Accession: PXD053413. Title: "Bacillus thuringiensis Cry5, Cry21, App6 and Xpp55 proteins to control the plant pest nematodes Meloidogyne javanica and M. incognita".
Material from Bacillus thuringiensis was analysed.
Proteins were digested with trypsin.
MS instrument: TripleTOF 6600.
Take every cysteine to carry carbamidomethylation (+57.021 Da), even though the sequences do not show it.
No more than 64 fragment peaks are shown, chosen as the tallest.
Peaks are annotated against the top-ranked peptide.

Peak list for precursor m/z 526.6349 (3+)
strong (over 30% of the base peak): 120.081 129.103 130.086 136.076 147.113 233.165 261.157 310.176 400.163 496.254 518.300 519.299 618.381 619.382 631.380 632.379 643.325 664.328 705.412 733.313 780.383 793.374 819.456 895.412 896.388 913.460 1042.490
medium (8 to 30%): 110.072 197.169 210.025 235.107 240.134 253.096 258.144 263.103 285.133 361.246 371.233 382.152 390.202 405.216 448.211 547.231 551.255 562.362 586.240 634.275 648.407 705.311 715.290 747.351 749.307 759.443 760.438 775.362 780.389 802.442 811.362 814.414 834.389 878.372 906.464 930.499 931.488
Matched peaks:
- y1, 147.113
- y3, 361.246
- y6, 618.381
- y7, 705.412
- y8, 819.456
- b2, 258.144
- b3, 405.216
- b4, 518.300
- b5, 631.380
- b6, 759.443
- y1-H2O, 129.103
- y1-NH3, 130.086
- y8-NH3, 802.442
- y9-NH3, 930.499
- b2-H2O, 240.134
- int(EFL), 390.202
- immonium F, 120.081
Top hit: KEFLLQNSGSLTIK
Chance of being right: 99%
Chemical formula: C71H120N18O22
Calculated mass: 1576.8825 Da
Intensity explained: 29%
Bonds covered: 9 of 13
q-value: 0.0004
Residues the ladder does not order: K1-E2, G9-L11, T12-I13